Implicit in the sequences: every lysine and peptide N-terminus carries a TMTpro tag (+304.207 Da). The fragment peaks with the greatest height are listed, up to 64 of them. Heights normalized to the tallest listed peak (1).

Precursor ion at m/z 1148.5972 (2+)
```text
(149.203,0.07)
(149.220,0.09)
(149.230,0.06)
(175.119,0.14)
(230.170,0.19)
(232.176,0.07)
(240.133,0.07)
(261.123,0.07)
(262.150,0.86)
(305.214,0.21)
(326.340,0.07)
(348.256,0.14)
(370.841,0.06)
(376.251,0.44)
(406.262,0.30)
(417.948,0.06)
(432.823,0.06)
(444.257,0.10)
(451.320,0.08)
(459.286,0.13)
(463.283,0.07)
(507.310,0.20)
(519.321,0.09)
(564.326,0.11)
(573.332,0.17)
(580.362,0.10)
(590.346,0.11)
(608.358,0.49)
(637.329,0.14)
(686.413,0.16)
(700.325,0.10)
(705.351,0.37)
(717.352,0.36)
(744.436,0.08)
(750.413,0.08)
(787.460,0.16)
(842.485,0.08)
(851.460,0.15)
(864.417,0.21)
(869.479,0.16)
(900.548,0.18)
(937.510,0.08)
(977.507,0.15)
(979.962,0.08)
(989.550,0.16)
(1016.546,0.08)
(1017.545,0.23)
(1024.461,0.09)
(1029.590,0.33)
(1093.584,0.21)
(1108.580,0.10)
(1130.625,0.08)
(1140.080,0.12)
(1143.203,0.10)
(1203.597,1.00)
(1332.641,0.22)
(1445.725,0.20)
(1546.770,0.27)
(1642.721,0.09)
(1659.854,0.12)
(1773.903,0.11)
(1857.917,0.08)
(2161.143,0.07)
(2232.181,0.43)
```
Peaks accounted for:
175.12 → y1
240.13 → internal PAA
262.15 → y2
305.21 → whole tag
348.26 → a1
376.25 → b1
459.29 → b2-CH4SO
573.33 → b3-CH4SO
637.33 → b3
686.41 → b4-CH4SO
700.33 → y7-NH3
717.35 → y7
750.41 → b4
787.46 → b5-CH4SO
851.46 → b5
864.42 → y8
900.55 → b6-CH4SO
977.51 → y9
1029.59 → b7-CH4SO
1093.58 → b7
1140.08 → precursor-NH3 2+
1203.60 → y11
1332.64 → y12
1445.73 → y13
1546.77 → y14
1659.85 → y15
1773.90 → y16
Peptide: AM(ox)NLTLEPEIFPAATDSR
P(correct): 99%
Calculated monoisotopic mass: 2295.1741 Da; Mass error: +2.5 ppm; Share of listed intensity explained: 57%; Cleavages seen: 12 of 17; Protein: Aminoacylase-1 (Acy1, Q99JW2); Taxon: Mus musculus; Observed mass: 2295.180 Da

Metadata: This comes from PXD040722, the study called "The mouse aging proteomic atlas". Organism: Mus musculus. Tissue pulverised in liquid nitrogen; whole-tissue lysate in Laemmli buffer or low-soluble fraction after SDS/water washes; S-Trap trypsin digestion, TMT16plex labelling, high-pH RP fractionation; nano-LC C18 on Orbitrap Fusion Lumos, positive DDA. Sample conditions: strain: C57BL/6J; genotype: wild type; mixed in run: ages 6, 15, 24 and 30 months. The peptides result from digestion with trypsin. MS instrument: Orbitrap Fusion Lumos.